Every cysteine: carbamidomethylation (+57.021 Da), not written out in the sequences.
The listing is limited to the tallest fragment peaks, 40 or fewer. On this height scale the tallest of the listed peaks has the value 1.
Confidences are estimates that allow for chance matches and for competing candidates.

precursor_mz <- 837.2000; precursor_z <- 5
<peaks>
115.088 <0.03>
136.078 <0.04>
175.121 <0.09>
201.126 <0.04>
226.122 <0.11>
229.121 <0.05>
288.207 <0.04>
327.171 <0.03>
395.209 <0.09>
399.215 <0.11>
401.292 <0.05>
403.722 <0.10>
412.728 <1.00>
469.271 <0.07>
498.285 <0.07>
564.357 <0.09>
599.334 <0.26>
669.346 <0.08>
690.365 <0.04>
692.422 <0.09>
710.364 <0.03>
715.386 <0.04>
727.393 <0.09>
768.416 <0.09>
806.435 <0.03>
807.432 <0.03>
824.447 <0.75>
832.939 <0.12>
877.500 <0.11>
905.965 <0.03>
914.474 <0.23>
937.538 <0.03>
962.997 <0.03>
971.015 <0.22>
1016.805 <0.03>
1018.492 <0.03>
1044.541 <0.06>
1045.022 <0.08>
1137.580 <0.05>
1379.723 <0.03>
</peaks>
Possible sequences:
1. (pyro)-QPYFSRCNSIRVESGCWMLYERPNYQGQQYLLR (90%)
Theoretical neutral mass: 4180.9458 Da; Error: +4.2 ppm; Cleavages seen: 11 of 32; Protein match: Gamma-crystallin C (CRYGC, P07315); Location: 27-59; Organism: Homo sapiens; Neutral mass: 4180.964 Da; Stretches of unproven order: Q1-M18, P23-Q26, G27-Q28
Ions assigned: [(136.078, "imm Y"), (175.121, "y1"), (288.207, "y2"), (401.292, "y3"), (564.357, "y4"), (690.365, "y11^2+"), (692.422, "y5"), (768.416, "y12^2+"), (832.939, "y13^2+"), (877.500, "y7"), (905.965, "y14-NH3^2+"), (914.474, "y14^2+"), (971.015, "y15^2+"), (1379.723, "y11")]

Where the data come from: Sample: Homo sapiens. Note that fragmentation was by HCD.